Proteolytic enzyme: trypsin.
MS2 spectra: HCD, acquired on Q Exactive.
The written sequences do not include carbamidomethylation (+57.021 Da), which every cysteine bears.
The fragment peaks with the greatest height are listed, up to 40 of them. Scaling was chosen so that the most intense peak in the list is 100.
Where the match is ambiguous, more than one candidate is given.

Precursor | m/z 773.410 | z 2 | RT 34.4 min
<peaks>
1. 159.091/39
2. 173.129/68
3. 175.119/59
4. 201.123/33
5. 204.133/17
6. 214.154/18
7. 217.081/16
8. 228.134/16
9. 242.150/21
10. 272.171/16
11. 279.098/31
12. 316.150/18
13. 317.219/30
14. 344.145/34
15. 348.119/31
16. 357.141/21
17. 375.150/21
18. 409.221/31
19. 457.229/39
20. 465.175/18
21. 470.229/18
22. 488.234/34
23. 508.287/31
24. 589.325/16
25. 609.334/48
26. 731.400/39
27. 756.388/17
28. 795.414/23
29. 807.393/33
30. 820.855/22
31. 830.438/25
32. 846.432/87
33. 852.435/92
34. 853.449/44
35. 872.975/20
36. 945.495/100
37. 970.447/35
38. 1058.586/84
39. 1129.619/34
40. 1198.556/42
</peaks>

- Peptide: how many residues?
  Peptide length = 15 residues.

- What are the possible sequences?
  {"ISDTALVDAAVLSDR": "confident, 99%"}

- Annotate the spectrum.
  y(1) 175.119
y(5) 589.325
y(7) 731.400
y(8) 846.432
y(9) 945.495
y(10) 1058.586
y(11) 1129.619
b(2) 201.123
b(3) 316.150
b(5) 488.234
b(5)-H2O 470.229
a(2) 173.129
int. DT 217.081
int. AAV 242.150
int. SDTA 375.150

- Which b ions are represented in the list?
  b2, b3 and b5.